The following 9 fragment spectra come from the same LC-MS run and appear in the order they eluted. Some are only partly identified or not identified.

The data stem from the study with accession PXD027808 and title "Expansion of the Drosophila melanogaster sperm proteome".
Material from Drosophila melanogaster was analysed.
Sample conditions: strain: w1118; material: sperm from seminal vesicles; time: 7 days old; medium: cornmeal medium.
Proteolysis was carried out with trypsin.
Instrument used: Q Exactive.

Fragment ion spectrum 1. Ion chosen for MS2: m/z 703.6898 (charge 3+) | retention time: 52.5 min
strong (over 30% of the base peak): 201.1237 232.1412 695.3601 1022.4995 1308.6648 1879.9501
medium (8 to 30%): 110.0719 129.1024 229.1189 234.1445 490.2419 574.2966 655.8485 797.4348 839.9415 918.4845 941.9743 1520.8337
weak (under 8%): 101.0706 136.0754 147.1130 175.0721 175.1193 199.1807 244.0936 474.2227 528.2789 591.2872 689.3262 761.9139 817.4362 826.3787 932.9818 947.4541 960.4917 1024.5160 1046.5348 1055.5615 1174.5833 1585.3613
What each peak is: 101.0706 = a2 | 175.1193 = y1 | 244.0936 = b3 | 591.2872 = y4 | 695.3601 = y11-H2O++ | 932.9818 = y15++ | 1520.8337 = y12
Assignment: AGDSKELSLFELNLETWR with an M+1 precursor [15%] or LC(cam)RTPPDSPPDSSRSLAPR [10%]

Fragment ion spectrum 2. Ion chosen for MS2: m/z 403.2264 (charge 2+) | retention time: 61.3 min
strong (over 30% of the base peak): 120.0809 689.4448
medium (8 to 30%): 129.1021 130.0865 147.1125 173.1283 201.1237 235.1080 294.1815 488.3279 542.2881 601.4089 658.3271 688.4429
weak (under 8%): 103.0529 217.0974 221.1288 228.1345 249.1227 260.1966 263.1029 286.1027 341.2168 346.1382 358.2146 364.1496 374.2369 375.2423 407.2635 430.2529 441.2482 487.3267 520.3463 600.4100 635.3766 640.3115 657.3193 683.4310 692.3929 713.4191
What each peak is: 120.0809 = imm. F | 129.1021 = y1-H2O | 130.0865 = y1-NH3 | 147.1125 = y1 | 260.1966 = y2 | 286.1027 = b3 | 407.2635 = y3 | 520.3463 = y4 | 635.3766 = y5 | 692.3929 = y6
Assignment: (ac)-AGDLFLK [75%]

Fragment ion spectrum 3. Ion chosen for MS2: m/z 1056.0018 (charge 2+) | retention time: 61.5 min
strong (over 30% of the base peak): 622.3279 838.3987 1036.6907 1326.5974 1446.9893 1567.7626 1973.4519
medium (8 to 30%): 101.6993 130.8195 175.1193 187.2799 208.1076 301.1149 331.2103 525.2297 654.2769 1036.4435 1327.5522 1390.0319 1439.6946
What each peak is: 175.1193 = y1 | 301.1149 = int. GEN | 331.2103 = y3 | 525.2297 = b5-H2O | 622.3279 = y5 | 654.2769 = b6-NH3 | 838.3987 = y7 | 1326.5974 = y11 | 1439.6946 = y12 | 1567.7626 = y13
Assignment: EGENIQLQC(cam)TVTDQYGVR with an M+1 precursor [90%]
Modifications: carbamidomethylation on C9; Taxon: Drosophila melanogaster

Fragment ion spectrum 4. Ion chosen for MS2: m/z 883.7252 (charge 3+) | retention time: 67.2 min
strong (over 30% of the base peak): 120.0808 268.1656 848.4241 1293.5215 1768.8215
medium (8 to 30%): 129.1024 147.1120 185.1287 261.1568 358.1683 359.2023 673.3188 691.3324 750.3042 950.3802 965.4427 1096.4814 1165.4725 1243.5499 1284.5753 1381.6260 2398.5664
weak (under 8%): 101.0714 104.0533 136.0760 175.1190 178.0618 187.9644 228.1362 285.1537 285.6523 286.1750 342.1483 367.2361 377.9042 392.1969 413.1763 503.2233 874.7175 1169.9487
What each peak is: 104.0533 = imm. M | 120.0808 = imm. F | 129.1024 = y1-H2O | 147.1120 = y1 | 261.1568 = y2 | 358.1683 = int. ATNA | 392.1969 = y3 | 503.2233 = y4-H2O | 750.3042 = y6 | 950.3802 = y8 | 965.4427 = b9 | 1096.4814 = b10 | 1165.4725 = y10 | 1243.5499 = b11 | 1293.5215 = y12
Assignment: GHLDNISNNMFIGATNAENN(deam)EMNK [50%] or GHLDNISNNMFIGATNAEN(deam)NEMNK [35%]
Taxon: Drosophila melanogaster

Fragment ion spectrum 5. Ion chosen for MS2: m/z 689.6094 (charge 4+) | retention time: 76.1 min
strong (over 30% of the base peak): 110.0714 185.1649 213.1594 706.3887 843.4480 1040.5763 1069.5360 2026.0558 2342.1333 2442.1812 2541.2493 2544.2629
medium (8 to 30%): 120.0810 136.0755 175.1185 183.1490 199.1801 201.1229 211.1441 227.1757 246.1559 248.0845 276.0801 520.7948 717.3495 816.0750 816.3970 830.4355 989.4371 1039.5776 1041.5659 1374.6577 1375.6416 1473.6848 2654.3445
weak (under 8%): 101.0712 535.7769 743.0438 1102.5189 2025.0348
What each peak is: 110.0714 = imm. H | 120.0810 = imm. F | 136.0755 = imm. Y | 175.1185 = y1 | 185.1649 = a2 | 201.1229 = int. VT | 213.1594 = b2 | 706.3887 = y6 | 743.0438 = y19+++ | 843.4480 = b8 | 1069.5360 = y9 | 2025.0348 = y17 | 2342.1333 = y20
Assignment: VLVTDSDIRPDIVFDPEHPTGLYR with an M+1 precursor [90%]
Modifications: none

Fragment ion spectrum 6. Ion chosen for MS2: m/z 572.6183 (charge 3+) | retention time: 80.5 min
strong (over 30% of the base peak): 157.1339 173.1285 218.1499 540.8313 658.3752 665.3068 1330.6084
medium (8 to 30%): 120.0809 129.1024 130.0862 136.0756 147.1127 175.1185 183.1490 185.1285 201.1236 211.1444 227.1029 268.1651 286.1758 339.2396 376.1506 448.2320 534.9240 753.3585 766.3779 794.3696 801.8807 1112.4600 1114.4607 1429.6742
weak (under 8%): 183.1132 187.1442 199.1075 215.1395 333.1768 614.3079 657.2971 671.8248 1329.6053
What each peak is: 136.0756 = imm. Y | 175.1185 = y1 | 183.1490 = a2 | 211.1444 = b2 | 376.1506 = int. PYD | 448.2320 = y3 | 534.9240 = y13+++ | 614.3079 = y10++ | 658.3752 = y5 | 671.8248 = y11++ | 753.3585 = y12++ | 766.3779 = a7 | 794.3696 = b7 | 801.8807 = y13++
Assignment: LPYDYAALEPIIC(cam)R with a sodium ion in place of a proton (+21.982 Da); the site is not settled [90%]
Taxon: Drosophila melanogaster

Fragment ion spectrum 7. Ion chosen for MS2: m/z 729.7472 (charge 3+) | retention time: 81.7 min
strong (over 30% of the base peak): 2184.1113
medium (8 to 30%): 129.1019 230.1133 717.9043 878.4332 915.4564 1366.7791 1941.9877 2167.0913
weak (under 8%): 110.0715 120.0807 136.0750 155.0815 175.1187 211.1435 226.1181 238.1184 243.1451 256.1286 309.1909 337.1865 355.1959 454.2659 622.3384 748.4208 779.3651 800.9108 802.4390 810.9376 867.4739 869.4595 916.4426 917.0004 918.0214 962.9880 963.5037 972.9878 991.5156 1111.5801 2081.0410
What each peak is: 120.0807 = imm. F | 136.0750 = imm. Y | 155.0815 = b2 | 175.1187 = y1 | 238.1184 = b3-H2O | 256.1286 = b3 | 337.1865 = b4-H2O | 355.1959 = b4 | 454.2659 = b5 | 717.9043 = y12++ | 802.4390 = y14-NH3++ | 810.9376 = y14++ | 867.4739 = y15++ | 917.0004 = y16++ | 1111.5801 = y9
Assignment: (+26)-AGTVVLADPLLFAQTTYKPR [35%]

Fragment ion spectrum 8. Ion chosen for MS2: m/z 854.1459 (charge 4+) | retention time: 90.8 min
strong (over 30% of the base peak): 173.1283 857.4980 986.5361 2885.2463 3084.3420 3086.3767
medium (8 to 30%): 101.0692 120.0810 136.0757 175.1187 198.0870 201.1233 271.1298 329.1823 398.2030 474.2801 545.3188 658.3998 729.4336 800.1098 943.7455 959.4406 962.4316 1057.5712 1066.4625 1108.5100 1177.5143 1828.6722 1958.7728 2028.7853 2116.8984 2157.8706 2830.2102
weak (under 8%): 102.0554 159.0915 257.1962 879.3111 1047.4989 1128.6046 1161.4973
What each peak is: 101.0692 = imm. Q | 102.0554 = imm. E | 136.0757 = imm. Y | 159.0915 = imm. W | 173.1283 = a2 | 175.1187 = y1 | 201.1233 = b2 | 329.1823 = b3 | 398.2030 = b4-H2O | 474.2801 = y3 | 545.3188 = y4 | 658.3998 = y5 | 729.4336 = y6 | 857.4980 = y8 | 962.4316 = b9 | 986.5361 = y9 | 1057.5712 = y10 | 1108.5100 = y20++ | 1128.6046 = y11 | 2116.8984 = y19 | 2157.8706 = b19 | 2885.2463 = y26
Assignment: SLQSIGC(cam)SEVHVDNMDYAEQAAEGAALAIWR plus a sodium ion in place of a proton (+21.982 Da), site not determined [90%]
Taxon: Drosophila melanogaster

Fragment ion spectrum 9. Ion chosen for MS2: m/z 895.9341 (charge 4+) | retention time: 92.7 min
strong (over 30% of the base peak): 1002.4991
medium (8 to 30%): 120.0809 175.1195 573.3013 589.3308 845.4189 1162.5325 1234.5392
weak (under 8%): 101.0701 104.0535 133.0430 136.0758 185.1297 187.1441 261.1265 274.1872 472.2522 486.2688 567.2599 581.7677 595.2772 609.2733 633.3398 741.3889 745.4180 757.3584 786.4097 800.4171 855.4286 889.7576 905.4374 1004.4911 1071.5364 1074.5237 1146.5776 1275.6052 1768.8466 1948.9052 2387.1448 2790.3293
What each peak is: 101.0701 = imm. Q | 104.0535 = imm. M | 120.0809 = imm. F | 133.0430 = imm. C(cam) | 175.1195 = y1 | 185.1297 = int. AL | 274.1872 = y2 | 472.2522 = b4 | 567.2599 = b10++ | 573.3013 = b5 | 581.7677 = y10++ | 589.3308 = y5 | 609.2733 = b11-NH3++ | 741.3889 = b7 | 745.4180 = y7 | 757.3584 = b14-H2O++ | 855.4286 = b8 | 905.4374 = y8 | 1002.4991 = y9 | 1162.5325 = y10 | 1234.5392 = b11 | 1275.6052 = y11 | 1948.9052 = b18
Assignment: RLSDTPANM(ox)MTPSIFAQAAVDALC(cam)PC(cam)GVSVEVR with an M+1 precursor [45%] or RLSDTPANMM(ox)TPSIFAQAAVDALC(cam)PC(cam)GVSVEVR with an M+1 precursor [45%]
Taxon: Drosophila melanogaster